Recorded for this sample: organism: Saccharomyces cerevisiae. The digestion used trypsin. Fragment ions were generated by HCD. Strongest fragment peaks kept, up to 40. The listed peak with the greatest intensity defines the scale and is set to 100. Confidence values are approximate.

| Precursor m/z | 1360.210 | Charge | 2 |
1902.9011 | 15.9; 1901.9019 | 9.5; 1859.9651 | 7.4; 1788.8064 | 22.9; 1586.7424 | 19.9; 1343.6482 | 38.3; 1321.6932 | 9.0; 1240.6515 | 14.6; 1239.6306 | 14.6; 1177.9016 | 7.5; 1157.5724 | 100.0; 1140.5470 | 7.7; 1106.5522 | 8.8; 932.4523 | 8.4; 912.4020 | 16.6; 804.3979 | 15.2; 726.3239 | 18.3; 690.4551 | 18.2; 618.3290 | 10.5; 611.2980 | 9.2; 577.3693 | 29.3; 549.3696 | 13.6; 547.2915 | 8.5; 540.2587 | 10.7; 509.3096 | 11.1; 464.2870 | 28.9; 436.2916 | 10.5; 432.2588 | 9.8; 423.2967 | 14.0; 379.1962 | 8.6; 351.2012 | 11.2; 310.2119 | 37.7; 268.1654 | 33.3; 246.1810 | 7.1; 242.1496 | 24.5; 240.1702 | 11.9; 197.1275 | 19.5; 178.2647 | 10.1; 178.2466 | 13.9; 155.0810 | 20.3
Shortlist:
1) LQPGLPVIISDGWWPQQWADWVK [very high]
PTMs: none
Molecular formula: C132H187N31O32
Theoretical neutral mass: 2718.3958 Da
Neutral mass: 2718.405 Da
Peak identities: 155.08: int(PG), 197.13: int(PV), 242.15: b2, 246.18: y2, 268.17: int(PGL), 310.21: int(LPV), 379.20: b4-NH3, 423.30: int(LPVI), 432.26: y3, 464.29: int(PGLPV), 509.31: b5, 540.26: int(WPQQ), 547.29: y4, 577.37: int(PGLPVI), 618.33: y5, 726.32: int(PQQWAD), 804.40: y6, 932.45: y7, 1140.55: y9-NH3, 1157.57: y9, 1239.63: y21++, 1343.65: y10, 1586.74: y12, 1788.81: y14, 1901.90: y15, 1902.90: y15 13C